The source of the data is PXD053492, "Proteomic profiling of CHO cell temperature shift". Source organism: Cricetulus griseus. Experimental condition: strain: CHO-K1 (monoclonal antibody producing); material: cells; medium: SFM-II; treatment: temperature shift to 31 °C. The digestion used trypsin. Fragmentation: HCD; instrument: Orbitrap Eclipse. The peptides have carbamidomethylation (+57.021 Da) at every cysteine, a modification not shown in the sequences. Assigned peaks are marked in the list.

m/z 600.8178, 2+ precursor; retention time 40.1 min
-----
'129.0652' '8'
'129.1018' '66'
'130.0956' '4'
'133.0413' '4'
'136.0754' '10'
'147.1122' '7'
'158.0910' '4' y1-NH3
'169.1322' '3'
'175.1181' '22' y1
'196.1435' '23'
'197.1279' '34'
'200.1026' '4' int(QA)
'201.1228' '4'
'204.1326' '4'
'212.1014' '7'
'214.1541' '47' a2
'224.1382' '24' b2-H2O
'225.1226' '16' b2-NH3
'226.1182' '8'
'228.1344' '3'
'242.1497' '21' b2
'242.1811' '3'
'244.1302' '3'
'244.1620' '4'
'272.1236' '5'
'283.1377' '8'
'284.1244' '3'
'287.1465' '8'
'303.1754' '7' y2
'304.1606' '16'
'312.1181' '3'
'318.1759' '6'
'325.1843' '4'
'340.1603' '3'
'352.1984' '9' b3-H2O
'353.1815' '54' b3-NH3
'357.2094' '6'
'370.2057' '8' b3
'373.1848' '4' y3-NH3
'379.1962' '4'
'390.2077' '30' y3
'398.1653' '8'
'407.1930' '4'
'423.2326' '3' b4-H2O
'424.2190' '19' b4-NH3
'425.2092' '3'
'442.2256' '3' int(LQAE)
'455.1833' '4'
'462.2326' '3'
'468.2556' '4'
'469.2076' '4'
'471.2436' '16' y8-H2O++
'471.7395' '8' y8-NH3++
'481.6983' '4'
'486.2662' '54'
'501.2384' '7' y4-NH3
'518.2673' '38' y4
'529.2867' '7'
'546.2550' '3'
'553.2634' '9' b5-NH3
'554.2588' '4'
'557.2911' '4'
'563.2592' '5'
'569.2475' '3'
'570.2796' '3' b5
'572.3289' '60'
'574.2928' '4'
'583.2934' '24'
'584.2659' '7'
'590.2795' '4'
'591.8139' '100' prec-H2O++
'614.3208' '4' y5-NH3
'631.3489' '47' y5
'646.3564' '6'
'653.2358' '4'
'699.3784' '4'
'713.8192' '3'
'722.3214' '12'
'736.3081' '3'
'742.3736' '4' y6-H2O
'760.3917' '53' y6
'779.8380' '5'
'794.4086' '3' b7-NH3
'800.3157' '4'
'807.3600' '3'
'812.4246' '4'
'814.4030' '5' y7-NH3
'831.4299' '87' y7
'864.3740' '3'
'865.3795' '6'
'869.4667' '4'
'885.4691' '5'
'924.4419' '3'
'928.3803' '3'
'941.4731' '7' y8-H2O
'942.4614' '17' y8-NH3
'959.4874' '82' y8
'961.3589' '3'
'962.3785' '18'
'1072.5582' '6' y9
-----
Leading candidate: QLQAELQSQR
Assignment confidence: 99%
Bonds covered: 9 of 9; Neutral mass: 1199.621 Da